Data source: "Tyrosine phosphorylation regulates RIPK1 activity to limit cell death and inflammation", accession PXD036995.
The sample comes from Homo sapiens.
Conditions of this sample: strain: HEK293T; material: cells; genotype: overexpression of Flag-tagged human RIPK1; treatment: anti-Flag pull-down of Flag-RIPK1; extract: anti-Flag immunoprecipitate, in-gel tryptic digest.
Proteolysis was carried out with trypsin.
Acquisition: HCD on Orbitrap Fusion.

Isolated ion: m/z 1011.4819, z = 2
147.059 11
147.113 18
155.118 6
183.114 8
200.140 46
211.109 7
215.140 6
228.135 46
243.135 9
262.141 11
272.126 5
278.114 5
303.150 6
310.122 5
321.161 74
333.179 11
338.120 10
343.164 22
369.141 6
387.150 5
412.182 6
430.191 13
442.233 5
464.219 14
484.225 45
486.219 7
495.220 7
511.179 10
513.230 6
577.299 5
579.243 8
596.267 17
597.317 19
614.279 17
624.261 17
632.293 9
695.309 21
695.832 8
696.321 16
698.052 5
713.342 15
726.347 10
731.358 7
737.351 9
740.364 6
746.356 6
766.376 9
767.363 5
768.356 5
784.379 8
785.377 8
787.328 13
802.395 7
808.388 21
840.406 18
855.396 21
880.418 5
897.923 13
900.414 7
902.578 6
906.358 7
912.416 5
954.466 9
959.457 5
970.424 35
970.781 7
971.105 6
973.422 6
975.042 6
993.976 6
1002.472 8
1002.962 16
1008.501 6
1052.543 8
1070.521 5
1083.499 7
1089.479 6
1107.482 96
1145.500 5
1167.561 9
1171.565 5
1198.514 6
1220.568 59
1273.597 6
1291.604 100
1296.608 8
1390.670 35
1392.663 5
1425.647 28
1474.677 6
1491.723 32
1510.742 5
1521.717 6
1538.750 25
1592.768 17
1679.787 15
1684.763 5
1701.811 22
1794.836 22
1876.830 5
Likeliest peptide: NLDSTTVAIHDEEIYC[Propionamide]K (probable, 90%)
Modifications: propionamide on C16; Share of listed intensity explained: 76%; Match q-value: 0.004; From protein: Cysteine and glycine-rich protein 2 (CSRP2, Q16527); Position in protein: 43-59; Organism: Homo sapiens; Precursor neutral mass: 2020.949 Da
Assignments: 147.11 y1 | 321.16 y2 | 484.23 y3 | 597.32 y4 | 726.35 y5 | 855.40 y6 | 970.42 y7 | 1107.48 y8 | 1220.57 y9 | 1291.60 y10 | 1390.67 y11 | 695.83 y11²⁺ | 1491.72 y12 | 746.36 y12²⁺ | 1592.77 y13 | 1679.79 y14 | 840.41 y14²⁺ | 1794.84 y15 | 897.92 y15²⁺ | 954.47 y16²⁺ | 228.14 b2 | 343.16 b3 | 430.19 b4 | 632.29 b6 | 731.36 b7 | 802.40 b8 | 1052.54 b10 | 1167.56 b11 | 1296.61 b12 | 1425.65 b13 | 713.34 b13²⁺ | 1538.75 b14 | 1701.81 b15 | 303.15 y2-H2O | 1089.48 y8-H2O | 1273.60 y10-H2O | 1474.68 y12-NH3 | 737.35 y12-H2O²⁺ | 211.11 b2-NH3 | 412.18 b4-H2O | 513.23 b5-H2O | 614.28 b6-H2O | 784.38 b8-H2O | 785.38 b8-NH3 | 1521.72 b14-NH3 | 1684.76 b15-NH3 | 200.14 a2 | 1510.74 a14 | 1002.47 precursor-H2O²⁺ | 1002.96 precursor-NH3²⁺ | 215.14 internal-EI-CO | 243.14 internal-EI | 310.12 internal-YC[Propionamide]-CO | 338.12 internal-YC[Propionamide] | 495.22 internal-IHDE | 511.18 internal-HDEE